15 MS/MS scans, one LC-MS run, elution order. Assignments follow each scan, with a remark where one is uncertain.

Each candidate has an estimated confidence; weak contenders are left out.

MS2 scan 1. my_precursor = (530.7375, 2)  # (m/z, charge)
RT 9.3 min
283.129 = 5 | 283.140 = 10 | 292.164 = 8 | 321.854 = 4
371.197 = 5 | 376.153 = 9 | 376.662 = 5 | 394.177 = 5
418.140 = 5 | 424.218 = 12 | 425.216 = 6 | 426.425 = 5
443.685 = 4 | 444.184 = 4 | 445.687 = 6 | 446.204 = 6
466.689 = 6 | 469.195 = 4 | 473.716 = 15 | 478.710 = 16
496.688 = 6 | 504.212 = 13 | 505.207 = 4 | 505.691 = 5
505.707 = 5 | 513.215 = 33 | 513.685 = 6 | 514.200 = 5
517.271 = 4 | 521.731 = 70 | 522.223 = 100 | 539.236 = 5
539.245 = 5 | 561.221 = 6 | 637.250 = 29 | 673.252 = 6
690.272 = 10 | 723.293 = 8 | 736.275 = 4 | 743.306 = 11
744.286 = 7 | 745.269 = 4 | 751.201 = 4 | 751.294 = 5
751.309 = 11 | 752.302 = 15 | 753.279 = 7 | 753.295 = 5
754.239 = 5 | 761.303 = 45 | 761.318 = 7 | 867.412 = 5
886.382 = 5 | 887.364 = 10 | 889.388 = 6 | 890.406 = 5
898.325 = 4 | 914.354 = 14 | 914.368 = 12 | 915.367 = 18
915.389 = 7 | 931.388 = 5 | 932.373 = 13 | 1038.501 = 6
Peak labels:
ion	m/z
y(3)+ +NYK	424.218
y(4)+ +D	539.245
y(5)+ +E[+21.9819]	690.272
y(6)+ +A	761.303
y(7)+ +K	889.388
y(8)++ +G	473.716
b(4)+	371.197
b(5)+ +E[+21.9819]	522.223
b(6)+ +D	637.250
b(7)+ +N	751.294
b(7)++	376.153
b(8)+ +Y	914.368
y(2)-H2O+	292.164
y(5)-NH3+	673.252
y(6)-H2O+	743.306
y(6)-NH3+	744.286
b(3)-NH3+	283.140
b(5)-H2O+	504.212
b(5)-NH3+	505.207
parent-H2O++	521.731
Top candidate: NGKAEDNYK with a sodium ion in place of a proton (+21.982 Da); the site is not settled
Estimated confidence: very likely, 90%
Other candidates: none
Observed mass: 1059.460 Da

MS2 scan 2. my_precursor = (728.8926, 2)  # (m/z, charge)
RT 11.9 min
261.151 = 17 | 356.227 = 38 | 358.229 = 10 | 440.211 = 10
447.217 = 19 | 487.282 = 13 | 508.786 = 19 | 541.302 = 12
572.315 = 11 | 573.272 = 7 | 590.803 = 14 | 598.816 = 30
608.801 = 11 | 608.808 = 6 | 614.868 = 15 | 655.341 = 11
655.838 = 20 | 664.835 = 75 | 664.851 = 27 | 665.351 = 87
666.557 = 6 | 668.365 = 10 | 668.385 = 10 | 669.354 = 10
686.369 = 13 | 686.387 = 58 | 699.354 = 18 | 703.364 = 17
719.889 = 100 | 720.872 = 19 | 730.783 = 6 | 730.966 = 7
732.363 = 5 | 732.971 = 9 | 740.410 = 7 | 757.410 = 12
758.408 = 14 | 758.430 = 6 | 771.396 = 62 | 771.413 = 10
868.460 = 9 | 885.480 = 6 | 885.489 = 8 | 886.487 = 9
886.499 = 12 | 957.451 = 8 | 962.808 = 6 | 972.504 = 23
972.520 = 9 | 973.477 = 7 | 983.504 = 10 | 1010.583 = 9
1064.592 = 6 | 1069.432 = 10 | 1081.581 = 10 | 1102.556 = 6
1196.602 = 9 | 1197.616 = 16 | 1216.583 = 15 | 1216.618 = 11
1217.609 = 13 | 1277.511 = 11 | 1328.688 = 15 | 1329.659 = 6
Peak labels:
ion	m/z
y(2)+ +NK	261.151
y(4)+ +AD	447.217
y(6)+ +PK[+14.0157]	686.387
y(7)+ +A	757.410
y(8)+ +Q	885.480
y(9)+ +S	972.504
y(12)+ +LNE	1328.688
y(12)++	664.851
b(3)+ +KLN	356.227
b(7)+	771.396
b(8)+ +P	868.460
b(9)+ +K[+14.0157]	1010.583
b(10)+ +A	1081.581
b(10)++	541.302
b(11)++ +D	598.816
b(12)++ +N	655.838
y(6)-H2O+	668.365
y(6)-NH3+	669.354
b(10)-NH3+	1064.592
parent-H2O++	719.889
Top candidate: KLNESQAPK[+14.0157]ADNK
Estimated confidence: very likely, 85%
Other candidates: none
Observed mass: 1455.771 Da

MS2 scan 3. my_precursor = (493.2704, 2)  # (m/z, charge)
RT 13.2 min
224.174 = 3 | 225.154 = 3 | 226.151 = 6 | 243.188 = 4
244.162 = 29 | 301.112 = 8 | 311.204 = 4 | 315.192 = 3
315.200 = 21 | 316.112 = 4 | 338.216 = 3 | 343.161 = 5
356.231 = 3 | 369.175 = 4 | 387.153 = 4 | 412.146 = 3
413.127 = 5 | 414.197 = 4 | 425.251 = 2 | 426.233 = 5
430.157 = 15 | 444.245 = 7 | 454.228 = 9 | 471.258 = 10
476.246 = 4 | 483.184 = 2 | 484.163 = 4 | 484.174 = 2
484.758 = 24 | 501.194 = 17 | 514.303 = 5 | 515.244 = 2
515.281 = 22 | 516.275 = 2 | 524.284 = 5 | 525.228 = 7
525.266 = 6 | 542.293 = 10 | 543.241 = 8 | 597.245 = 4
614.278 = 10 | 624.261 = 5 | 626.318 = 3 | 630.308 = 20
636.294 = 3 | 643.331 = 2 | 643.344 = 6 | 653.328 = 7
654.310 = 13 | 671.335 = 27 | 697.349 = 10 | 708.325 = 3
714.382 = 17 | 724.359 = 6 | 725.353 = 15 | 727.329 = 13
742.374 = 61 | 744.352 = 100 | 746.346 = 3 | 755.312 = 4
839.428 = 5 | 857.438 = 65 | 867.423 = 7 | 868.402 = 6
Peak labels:
ion	m/z
y(2)+ +PK	244.162
y(3)+ +A	315.200
y(4)+ +Q[+0.9840]	444.245
y(5)+ +A	515.281
y(6)+ +D	630.308
y(7)+ +N	744.352
y(8)+ +L	857.438
b(3)+ +KLN	356.231
b(4)+ +D	471.258
b(5)+ +A	542.293
b(6)+ +Q[+0.9840]	671.335
b(7)+ +A	742.374
b(8)+ +P	839.428
y(4)-H2O+	426.233
y(7)-NH3+	727.329
b(2)-H2O+	224.174
b(3)-H2O+	338.216
b(4)-NH3+	454.228
b(5)-H2O+	524.284
b(5)-NH3+	525.266
b(6)-H2O+	653.328
b(6)-NH3+	654.310
b(7)-H2O+	724.359
b(7)-NH3+	725.353
a(6)+	643.344
a(7)+	714.382
parent-NH3++	484.758
int NDA	301.112
int DAQ[+0.9840]	316.112
int LND	343.161
int AQ[+0.9840]AP	369.175
int DAQ[+0.9840]A	387.153
int LNDA	414.197
int NDAQ[+0.9840]	430.157
Top candidate: KLNDAQ[+0.9840]APK
Estimated confidence: near certain, 99%
Other candidates: none
Observed mass: 984.526 Da

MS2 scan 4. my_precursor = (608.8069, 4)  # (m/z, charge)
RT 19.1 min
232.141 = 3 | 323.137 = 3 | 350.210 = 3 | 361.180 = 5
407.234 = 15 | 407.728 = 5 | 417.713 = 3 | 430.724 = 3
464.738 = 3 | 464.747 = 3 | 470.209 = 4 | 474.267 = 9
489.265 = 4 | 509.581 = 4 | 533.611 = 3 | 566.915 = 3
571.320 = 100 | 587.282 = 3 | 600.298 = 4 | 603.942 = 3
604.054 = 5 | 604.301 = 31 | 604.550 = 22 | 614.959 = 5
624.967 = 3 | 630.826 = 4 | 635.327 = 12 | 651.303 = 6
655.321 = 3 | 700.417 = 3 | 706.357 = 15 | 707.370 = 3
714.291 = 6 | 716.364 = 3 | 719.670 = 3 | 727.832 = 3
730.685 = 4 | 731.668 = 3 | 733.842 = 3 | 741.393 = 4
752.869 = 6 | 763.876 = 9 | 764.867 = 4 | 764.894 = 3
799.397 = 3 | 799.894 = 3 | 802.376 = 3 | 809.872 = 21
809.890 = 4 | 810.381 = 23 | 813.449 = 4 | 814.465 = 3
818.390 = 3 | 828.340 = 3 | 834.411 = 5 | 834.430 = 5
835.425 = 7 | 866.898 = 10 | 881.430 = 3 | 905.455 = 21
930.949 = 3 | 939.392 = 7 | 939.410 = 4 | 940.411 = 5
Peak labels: -
Top candidate: no reliable match
Observed mass: 2431.198 Da

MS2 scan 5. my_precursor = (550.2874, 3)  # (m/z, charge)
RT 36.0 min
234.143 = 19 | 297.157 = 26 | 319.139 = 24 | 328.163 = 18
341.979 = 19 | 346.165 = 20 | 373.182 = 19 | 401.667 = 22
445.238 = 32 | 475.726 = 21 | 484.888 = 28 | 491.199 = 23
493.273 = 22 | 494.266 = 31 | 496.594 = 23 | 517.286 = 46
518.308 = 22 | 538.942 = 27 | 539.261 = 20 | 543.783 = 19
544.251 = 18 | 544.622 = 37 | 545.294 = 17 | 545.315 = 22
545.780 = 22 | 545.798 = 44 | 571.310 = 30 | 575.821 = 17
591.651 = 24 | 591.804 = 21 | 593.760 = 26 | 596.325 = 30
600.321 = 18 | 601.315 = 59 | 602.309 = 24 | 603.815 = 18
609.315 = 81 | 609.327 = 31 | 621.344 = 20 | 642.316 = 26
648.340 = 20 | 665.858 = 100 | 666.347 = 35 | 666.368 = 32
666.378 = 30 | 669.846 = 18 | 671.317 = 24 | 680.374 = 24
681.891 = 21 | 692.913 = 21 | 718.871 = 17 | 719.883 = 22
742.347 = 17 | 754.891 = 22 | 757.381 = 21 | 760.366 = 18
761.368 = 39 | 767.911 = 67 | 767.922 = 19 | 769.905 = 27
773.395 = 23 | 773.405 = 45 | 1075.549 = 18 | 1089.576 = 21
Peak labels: -
Top candidate: not identified
Observed mass: 1647.840 Da

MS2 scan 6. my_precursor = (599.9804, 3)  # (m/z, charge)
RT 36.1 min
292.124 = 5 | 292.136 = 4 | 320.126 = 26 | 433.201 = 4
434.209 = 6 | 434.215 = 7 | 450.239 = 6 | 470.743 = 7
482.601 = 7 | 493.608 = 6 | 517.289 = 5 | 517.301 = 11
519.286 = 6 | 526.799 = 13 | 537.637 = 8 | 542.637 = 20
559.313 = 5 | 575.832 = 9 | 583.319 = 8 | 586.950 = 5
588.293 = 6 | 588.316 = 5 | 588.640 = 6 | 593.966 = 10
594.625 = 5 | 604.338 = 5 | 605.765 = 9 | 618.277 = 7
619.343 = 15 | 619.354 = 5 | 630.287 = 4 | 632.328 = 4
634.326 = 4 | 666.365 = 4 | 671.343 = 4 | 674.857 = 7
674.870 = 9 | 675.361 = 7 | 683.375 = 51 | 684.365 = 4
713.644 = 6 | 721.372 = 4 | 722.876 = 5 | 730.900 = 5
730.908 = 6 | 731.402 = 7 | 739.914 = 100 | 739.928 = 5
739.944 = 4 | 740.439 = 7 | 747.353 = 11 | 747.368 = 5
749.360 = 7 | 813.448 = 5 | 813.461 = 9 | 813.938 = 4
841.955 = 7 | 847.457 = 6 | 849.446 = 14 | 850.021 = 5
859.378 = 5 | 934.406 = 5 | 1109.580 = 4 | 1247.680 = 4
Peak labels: -
Top candidate: no reliable match
Observed mass: 1796.919 Da

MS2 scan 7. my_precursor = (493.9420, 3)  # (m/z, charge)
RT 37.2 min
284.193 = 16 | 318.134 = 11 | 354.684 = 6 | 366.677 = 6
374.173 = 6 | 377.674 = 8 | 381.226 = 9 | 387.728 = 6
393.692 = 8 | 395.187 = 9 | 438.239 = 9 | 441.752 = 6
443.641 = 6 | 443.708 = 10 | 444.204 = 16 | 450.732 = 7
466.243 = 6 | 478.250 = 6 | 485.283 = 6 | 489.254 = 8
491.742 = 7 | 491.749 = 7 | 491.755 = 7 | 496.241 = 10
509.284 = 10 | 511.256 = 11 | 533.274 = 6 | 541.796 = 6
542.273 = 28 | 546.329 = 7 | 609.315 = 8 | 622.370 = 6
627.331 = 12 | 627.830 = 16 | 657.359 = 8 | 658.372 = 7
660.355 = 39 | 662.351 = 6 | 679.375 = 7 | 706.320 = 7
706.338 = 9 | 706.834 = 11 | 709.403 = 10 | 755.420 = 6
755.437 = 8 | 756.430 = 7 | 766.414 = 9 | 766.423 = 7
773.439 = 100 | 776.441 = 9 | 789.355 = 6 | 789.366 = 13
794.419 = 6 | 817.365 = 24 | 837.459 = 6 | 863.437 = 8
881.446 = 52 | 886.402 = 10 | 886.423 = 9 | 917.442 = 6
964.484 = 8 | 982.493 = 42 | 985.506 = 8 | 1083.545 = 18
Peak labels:
ion	m/z
y(3)+ +PHK	381.226
y(4)+ +G	438.239
y(5)+ +A	509.284
y(6)+ +L	622.370
y(7)+ +S	709.403
y(8)+ +G	766.423
y(9)+ +N[+0.9840]	881.446
y(10)+ +T	982.493
y(10)++	491.749
y(11)+ +T	1083.545
y(11)++	542.273
y(13)++ +GI	627.331
b(3)+ +IIG	284.193
y(9)-H2O+	863.437
y(10)-H2O+	964.484
y(11)-H2O++	533.274
y(13)++ isotope	627.830
Top candidate: IIGITTN[+0.9840]GSLAGPHK
Estimated confidence: near certain, 99%
Other candidates: none
Observed mass: 1478.804 Da

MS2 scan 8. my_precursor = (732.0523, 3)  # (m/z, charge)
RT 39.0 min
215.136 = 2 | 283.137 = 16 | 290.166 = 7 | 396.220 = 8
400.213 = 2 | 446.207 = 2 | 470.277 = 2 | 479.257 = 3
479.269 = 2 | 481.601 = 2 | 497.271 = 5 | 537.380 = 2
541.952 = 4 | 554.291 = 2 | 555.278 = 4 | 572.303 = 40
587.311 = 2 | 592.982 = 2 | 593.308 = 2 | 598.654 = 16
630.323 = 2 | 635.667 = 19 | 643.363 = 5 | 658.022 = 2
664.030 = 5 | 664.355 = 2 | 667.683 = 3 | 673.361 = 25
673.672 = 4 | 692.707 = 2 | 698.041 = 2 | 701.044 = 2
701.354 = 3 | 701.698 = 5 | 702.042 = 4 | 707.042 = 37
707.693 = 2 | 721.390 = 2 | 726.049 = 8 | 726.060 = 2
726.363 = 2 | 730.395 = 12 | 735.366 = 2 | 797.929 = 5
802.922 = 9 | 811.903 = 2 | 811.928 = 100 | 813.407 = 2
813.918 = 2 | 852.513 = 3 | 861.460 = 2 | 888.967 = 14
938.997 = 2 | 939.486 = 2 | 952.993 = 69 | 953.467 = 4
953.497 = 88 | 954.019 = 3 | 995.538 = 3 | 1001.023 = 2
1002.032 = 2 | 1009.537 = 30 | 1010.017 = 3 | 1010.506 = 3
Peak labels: -
Top candidate: no reliable match
Observed mass: 2193.135 Da

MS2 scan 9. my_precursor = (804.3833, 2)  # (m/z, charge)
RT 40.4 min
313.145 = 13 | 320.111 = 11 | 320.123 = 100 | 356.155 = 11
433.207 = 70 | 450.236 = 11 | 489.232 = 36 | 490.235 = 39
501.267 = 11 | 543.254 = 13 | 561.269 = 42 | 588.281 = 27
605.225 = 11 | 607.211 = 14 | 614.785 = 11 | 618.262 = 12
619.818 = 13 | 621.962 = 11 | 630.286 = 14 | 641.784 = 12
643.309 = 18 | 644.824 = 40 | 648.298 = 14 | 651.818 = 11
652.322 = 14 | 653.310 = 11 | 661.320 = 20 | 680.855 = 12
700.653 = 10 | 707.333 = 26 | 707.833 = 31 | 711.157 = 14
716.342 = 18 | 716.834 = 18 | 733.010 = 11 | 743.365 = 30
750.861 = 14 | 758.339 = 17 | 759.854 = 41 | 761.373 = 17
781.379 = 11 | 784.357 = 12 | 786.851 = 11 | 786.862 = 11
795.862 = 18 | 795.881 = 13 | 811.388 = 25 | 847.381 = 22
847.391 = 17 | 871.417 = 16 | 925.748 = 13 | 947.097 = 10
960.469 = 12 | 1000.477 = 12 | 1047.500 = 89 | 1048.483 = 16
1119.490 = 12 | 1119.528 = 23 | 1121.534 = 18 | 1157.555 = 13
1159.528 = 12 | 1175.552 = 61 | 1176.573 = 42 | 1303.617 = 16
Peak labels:
ion	m/z
y(7)+	847.381
y(8)+ +L	960.469
y(9)+ +S	1047.500
b(13)++	716.834
b(7)-NH3+	743.365
Top candidate: TTDKNSLHSADFDR with an M+1 precursor
Estimated confidence: long shot, 30%
Other candidates: TTDKN[+0.9840]SLHSADFDR - long shot, 5%
The extra dalton could be deamidation or an isotope peak.
Observed mass: 1606.752 Da (M+1 peak)

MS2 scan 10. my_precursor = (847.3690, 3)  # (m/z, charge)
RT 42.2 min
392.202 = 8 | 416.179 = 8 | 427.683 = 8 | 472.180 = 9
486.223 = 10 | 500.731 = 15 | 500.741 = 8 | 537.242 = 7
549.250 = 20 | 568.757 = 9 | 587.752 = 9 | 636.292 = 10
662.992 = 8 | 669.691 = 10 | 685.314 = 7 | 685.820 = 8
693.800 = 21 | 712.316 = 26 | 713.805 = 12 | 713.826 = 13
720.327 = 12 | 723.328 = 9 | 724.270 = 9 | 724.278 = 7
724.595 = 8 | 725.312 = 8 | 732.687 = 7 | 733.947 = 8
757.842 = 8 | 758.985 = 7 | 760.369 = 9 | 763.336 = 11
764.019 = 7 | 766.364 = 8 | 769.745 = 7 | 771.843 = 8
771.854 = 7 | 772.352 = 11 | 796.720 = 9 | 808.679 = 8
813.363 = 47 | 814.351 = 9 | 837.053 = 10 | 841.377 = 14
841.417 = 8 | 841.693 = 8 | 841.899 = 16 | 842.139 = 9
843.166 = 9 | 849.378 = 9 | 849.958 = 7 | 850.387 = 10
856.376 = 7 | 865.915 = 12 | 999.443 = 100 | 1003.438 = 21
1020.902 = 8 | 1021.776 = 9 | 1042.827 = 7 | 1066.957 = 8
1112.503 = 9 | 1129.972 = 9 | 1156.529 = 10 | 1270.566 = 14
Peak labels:
ion	m/z
y(5)+	549.250
y(6)+ +Y	712.316
y(7)+ +T	813.363
y(8)+ +W[+3.9949]	1003.438
y(21)+++	814.351
y(12)-NH3++	693.800
parent-H2O+++	841.377
parent-NH3+++	841.693
parent++	1270.566
Top candidate: VFKQYANDNGVDGEW[+3.9949]TYDDATK
Estimated confidence: long shot, 30%
Other candidates: none
Observed mass: 2539.085 Da

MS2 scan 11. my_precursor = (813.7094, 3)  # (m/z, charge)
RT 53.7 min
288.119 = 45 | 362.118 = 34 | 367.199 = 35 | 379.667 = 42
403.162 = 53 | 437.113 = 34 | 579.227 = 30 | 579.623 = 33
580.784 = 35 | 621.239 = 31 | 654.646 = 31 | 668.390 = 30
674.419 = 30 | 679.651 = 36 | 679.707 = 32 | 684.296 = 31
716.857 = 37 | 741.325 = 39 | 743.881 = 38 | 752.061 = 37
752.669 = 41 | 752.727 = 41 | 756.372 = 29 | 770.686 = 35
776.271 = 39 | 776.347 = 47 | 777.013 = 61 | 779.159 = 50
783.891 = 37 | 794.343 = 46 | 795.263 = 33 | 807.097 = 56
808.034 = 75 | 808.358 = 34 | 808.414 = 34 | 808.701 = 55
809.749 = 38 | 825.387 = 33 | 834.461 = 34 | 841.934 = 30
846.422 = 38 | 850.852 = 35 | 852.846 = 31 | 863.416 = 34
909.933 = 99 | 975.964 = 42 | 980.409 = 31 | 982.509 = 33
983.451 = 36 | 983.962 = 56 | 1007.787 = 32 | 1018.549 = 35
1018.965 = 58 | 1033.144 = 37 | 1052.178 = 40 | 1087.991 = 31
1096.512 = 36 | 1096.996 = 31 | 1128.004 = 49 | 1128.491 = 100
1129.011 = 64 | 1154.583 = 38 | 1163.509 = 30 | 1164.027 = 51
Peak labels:
ion	m/z
y(15)++	909.933
y(16)++ +M[+15.9949]	983.451
y(17)++ +A	1018.965
y(19)++ +CD	1128.004
y(20)++ +A	1163.509
b(4)+	403.162
b(6)+ +AM[+15.9949]	621.239
y(9)-NH3++	580.784
parent-NH3+++	808.034
Top candidate: IACDAM[+15.9949]GINEDIYNYLSHPQR
Estimated confidence: long shot, 35%
Other candidates: none
Observed mass: 2438.106 Da

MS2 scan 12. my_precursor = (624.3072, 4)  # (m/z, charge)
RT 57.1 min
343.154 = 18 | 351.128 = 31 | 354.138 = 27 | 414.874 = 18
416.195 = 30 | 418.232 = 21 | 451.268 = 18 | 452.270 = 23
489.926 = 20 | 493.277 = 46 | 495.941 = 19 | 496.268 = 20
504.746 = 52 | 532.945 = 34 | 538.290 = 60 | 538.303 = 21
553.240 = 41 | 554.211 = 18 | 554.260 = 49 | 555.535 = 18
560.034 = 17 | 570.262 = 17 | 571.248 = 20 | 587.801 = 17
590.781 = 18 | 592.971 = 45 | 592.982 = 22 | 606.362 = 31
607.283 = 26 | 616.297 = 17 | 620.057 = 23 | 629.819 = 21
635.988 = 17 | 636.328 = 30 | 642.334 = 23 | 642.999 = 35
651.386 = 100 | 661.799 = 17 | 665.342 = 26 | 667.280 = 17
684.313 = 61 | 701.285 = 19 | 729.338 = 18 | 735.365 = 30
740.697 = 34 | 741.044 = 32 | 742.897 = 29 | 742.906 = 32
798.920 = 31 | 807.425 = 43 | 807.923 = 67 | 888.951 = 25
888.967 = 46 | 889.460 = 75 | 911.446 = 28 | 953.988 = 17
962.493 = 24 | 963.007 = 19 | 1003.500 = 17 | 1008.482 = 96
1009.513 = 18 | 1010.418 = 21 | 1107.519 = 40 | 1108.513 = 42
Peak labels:
ion	m/z
y(8)+	1008.482
y(8)++	504.746
y(10)++ +HL	629.819
y(12)++ +IL	742.897
y(13)++ +E	807.425
y(14)++ +Y	888.951
y(14)+++	592.971
y(15)++ +F	962.493
y(18)++++ +QNA	560.034
b(5)+	571.248
b(8)+ +FYE	1010.418
y(5)-NH3+	667.280
y(13)-NH3++	798.920
y(15)-NH3++	953.988
b(5)-H2O+	553.240
b(5)-NH3+	554.211
b(6)-NH3+	701.285
b(12)-NH3++	735.365
parent-NH3++++	620.057
int EILH	493.277
y(13)++ isotope	807.923
Top candidate: EQQNAFYEILHLPNLTEEQR plus a sodium ion in place of a proton (+21.982 Da), site not determined
Estimated confidence: toss-up, 40%
Other candidates: none
Observed mass: 2493.200 Da

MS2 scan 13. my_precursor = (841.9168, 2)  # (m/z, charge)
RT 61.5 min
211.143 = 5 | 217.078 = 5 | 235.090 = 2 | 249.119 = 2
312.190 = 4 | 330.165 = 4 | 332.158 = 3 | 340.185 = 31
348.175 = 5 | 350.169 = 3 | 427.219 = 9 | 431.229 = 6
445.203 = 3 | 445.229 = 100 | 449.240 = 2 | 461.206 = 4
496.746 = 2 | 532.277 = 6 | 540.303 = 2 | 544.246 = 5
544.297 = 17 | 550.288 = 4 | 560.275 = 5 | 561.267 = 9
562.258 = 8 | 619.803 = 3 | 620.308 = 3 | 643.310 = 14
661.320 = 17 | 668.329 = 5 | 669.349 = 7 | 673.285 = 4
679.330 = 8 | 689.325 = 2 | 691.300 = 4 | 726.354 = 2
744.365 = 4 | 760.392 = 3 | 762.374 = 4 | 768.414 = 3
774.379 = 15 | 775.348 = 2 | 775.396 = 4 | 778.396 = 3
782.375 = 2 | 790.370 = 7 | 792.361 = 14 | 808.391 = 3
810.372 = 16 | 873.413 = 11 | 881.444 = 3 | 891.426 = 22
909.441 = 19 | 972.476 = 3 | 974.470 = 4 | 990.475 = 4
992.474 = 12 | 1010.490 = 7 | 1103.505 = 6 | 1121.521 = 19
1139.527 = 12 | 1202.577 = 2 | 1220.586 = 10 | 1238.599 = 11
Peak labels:
ion	m/z
y(4)+	550.288
y(6)+ +NN	778.396
y(7)+ +M	909.441
y(8)+ +T	1010.490
y(7)-H2O+	891.426
y(8)-H2O+	992.474
Top candidate: NTGEIRTMNNFLDR with an M+2 precursor
Estimated confidence: toss-up, 40%
Other candidates: N[+0.9840]TGEIRTMNNFLDR with an M+1 precursor - long shot, 5%
The extra dalton could be deamidation or an isotope peak.
Observed mass: 1681.819 Da (M+2 peak)

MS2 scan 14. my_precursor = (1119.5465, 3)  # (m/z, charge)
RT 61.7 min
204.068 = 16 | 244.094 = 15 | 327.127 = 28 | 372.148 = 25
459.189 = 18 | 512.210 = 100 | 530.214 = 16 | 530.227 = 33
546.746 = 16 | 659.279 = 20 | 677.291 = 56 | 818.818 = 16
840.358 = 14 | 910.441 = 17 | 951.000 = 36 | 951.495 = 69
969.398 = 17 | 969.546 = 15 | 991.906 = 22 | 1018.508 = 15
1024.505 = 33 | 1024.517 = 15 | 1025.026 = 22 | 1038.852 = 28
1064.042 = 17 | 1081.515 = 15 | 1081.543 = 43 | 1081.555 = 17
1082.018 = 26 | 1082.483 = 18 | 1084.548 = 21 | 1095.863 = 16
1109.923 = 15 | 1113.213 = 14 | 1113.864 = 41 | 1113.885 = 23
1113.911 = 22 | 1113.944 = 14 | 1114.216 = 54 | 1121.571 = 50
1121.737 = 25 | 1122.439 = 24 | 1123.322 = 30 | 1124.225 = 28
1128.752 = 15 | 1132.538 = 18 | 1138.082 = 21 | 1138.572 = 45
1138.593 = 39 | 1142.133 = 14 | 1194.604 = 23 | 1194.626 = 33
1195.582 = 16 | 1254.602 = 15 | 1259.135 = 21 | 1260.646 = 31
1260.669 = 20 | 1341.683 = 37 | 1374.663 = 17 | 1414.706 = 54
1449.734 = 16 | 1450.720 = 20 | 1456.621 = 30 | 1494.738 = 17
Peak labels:
ion	m/z
y(16)++	951.000
y(17)++ +M[+15.9949]	1024.517
y(18)++ +N	1081.543
y(19)++ +L	1138.082
y(20)++ +I	1194.626
y(21)++ +E	1259.135
y(24)++ +AFY	1449.734
b(2)+ +DQ	244.094
b(3)+ +Q	372.148
b(4)+ +S	459.189
b(5)+ +A	530.214
b(6)+ +F	677.291
b(7)+ +Y	840.358
b(8)+ +E	969.398
b(9)+ +I	1082.483
b(10)+ +L	1195.582
b(5)-H2O+	512.210
b(6)-H2O+	659.279
parent-NH3+++	1113.864
y(16)++ isotope	951.495
y(17)++ isotope	1025.026
y(19)++ isotope	1138.593
Top candidate: DQQSAFYEILNM[+15.9949]PNLNEEQR[+14.0157]NGFIQSLK
Estimated confidence: long shot, 10%
Other candidates: DQQSAFYEILNM[+15.9949]PNLNE[+14.0157]EQRNGFIQSLK - long shot, 10%; DQQSAFYEILNM[+15.9949]PNLNEE[+14.0157]QRNGFIQSLK - long shot, 10%
These differ only in where the modification sits.
Observed mass: 3355.618 Da

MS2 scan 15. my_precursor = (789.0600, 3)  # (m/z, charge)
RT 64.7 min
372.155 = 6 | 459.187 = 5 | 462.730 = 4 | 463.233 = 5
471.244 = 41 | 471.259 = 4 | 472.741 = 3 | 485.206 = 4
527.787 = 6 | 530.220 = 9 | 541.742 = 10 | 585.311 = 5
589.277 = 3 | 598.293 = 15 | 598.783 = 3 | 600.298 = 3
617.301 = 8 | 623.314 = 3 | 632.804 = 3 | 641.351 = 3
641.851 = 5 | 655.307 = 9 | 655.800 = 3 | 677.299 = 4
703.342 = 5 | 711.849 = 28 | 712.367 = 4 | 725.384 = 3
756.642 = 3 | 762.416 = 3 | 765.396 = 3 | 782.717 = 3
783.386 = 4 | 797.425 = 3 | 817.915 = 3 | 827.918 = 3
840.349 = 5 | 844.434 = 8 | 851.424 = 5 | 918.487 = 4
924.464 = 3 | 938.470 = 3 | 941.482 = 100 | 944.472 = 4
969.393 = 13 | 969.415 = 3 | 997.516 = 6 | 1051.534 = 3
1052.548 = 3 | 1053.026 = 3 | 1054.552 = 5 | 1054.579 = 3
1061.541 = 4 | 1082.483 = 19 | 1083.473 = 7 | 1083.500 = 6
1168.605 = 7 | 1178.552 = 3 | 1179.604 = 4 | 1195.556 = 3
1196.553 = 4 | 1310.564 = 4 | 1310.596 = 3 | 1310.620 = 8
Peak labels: -
Top candidate: not identified
Observed mass: 2364.158 Da

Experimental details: The specimen is from Candidatus Lokiarchaeum ossiferum. Recorded for this sample: material: formaldehyde-crosslinked cell lysate; treatment: anti-Lokiactin antibody pull-down; extract: immunoprecipitation, on-bead digest. Enzymatic digestion was performed using trypsin. The experiment used timsTOF HT as its mass spectrometer.